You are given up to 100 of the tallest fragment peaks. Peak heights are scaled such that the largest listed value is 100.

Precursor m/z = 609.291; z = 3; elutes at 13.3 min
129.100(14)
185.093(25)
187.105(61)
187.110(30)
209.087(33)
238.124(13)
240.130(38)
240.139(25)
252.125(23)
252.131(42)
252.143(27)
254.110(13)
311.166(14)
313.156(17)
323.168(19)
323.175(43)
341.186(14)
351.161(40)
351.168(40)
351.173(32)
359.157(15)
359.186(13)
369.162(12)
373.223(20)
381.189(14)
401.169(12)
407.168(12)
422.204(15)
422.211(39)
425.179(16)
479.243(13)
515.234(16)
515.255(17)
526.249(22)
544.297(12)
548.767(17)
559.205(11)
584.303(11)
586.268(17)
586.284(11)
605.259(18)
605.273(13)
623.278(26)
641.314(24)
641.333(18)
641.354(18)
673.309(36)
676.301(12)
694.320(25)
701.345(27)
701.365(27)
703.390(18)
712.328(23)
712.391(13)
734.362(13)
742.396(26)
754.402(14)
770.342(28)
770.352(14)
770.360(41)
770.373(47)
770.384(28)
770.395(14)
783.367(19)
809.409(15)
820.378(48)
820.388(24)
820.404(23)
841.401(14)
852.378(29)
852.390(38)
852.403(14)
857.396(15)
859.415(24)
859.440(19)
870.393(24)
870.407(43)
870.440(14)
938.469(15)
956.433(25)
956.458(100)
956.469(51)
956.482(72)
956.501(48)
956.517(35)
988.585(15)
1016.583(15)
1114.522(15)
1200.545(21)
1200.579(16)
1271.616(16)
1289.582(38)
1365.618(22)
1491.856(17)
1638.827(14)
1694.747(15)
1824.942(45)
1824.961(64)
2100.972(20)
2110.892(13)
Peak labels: y2 187.110 | b2-H2O 209.087 | internal-PAA 240.130 | internal-PAAA 311.166 | b4-H2O 351.168 | y7++ 351.173 | internal-SAAE 359.157 | b5-H2O 422.204 | y12-H2O++ 548.767 | internal-PSAAEK 584.303 | b8-H2O 623.278 | b9-H2O 694.320 | y7 701.345 | b9 712.328 | b10 783.367 | b19++ 820.378 | y9-H2O 841.401 | b11-H2O 852.390 | y9 859.415 | b11 870.393 | y10-H2O 938.469 | y10 956.469 | y12 1114.522
Putative peptide: EPAAAGSGAASPSAAEKGEPA
Posterior probability: 90%
Mods: none
Chemical formula: C75H120N22O31
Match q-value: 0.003
Species: Homo sapiens
Precursor neutral mass: 1824.851 Da
Order taken from the database: E1-A9, S13-A14, A15-E19, P20-A21

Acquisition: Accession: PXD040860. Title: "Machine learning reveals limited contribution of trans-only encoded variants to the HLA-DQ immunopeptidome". Sample origin: Homo sapiens. Recorded for this sample: run type: fraction series; strain: IHW09043; material: HLA-homozygous B lymphoblastoid cells; medium: RPMI with 15% fetal bovine serum and sodium pyruvate; extract: HLA-DQ-bound peptides (SPVL3 antibody affinity eluate); fraction: RP-HPLC fraction 15. The experiment did not involve protease digestion of the sample. Instrument for these spectra: TripleTOF 5600.